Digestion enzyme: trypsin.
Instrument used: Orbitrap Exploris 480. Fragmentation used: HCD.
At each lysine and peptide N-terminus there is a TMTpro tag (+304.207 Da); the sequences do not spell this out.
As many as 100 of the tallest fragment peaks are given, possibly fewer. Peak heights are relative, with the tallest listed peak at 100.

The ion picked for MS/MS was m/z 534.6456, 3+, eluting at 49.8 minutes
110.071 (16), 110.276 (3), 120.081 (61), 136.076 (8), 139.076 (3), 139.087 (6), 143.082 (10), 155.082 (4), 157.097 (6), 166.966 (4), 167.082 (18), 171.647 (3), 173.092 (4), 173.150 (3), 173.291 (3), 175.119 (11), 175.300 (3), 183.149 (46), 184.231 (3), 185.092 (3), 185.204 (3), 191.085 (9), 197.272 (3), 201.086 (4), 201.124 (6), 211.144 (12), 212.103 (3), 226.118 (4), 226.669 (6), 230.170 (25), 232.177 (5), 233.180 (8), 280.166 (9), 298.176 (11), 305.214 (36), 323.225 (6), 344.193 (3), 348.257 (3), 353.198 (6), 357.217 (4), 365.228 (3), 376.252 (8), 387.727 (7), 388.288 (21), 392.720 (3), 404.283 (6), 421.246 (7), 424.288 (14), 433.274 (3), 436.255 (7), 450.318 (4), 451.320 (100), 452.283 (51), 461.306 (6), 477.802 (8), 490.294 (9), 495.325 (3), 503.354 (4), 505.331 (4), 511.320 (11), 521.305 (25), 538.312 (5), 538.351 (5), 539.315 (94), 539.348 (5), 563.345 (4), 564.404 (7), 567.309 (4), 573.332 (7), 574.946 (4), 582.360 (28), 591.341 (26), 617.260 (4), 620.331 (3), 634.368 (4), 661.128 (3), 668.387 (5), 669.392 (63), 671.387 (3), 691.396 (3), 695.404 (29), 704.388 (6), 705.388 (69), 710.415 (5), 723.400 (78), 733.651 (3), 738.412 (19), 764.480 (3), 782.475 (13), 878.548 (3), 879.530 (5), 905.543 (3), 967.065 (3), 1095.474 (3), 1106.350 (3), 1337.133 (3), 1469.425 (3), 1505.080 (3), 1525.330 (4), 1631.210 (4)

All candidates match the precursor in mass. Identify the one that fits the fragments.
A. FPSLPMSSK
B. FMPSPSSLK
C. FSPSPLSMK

The answer is FSPSPLSMK, option C. b and y ions matched in the spectrum: 3 for A, 3 for B and 8 for C.

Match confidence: 0.99
Ion assignments: {"451.320": "y1", "582.360": "y2", "669.392": "y3", "782.475": "y4", "879.530": "y5", "452.283": "b1", "539.315": "b2", "723.400": "b4", "567.309": "y8-NH3²⁺", "521.305": "b2-H2O", "705.388": "b4-H2O", "424.288": "a1", "511.320": "a2", "695.404": "a4", "157.097": "int. SP-CO", "167.082": "int. SP-H2O", "183.149": "int. PL-CO", "185.092": "int. SP", "201.124": "int. LS", "211.144": "int. PL", "280.166": "int. SPL-H2O", "298.176": "int. SPL", "120.081": "imm. F", "305.214": "intact tag"}